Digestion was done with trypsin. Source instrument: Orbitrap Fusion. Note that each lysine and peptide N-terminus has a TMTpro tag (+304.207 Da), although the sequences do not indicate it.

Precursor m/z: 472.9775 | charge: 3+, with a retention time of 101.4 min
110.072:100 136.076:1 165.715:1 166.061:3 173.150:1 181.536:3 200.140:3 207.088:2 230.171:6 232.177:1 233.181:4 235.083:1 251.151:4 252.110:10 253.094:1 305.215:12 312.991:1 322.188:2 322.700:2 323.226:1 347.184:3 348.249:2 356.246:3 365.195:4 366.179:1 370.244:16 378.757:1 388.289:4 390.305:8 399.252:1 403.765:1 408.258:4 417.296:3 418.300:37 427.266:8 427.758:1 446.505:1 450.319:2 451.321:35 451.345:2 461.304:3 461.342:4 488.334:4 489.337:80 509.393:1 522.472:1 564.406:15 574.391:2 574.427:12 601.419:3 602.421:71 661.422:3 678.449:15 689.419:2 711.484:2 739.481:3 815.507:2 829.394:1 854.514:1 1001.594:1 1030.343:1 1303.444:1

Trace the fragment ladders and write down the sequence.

For precursor m/z 472.9775 and charge 3+: neutral mass 1415.911 Da.

For the y series, read from the C-terminus and start from water plus a proton (19.018):
y1 451.321: +432.303 = K(+304.21)
y2 564.406: +113.085 = L/I
y3 678.449: +114.043 = N
y4 815.507: +137.058 = H
Beyond the last y ion, up to the whole peptide (MH+): 601.41 = unidentified residues

With a proton (1.007) as the starting point, the b ladder from the N-terminus reads:
b1 418.300: +417.293 = L/I with the terminal +304.21
b2 489.337: +71.037 = A
b3 602.421: +113.084 = L/I
b4 739.481: +137.060 = H
Remaining mass between the last b ion and MH+ - H2O: 659.43 = unidentified residues

Matched to LALHNIK, 1415.911 Da calc. The masses do not tell L from I, so that choice is not read from the ladders.

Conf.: 99%
Assigned peaks: imm(H) = 110.072, b2 = 489.337, b3 = 602.421, b1 = 418.300, y1 = 451.321, b4 2+ = 370.244, y2 = 564.406, y3 = 678.449, cleaved tag = 305.215, a3 = 574.427, int(HN) = 252.110, a1 = 390.305, b5 2+ = 427.266, a2 = 461.342, int(LHN) = 365.195, y4 2+ = 408.258, int(LH) = 251.151, b4 = 739.481, y3-NH3 = 661.422, y4 = 815.507, a4 = 711.484, int(ALH) = 322.188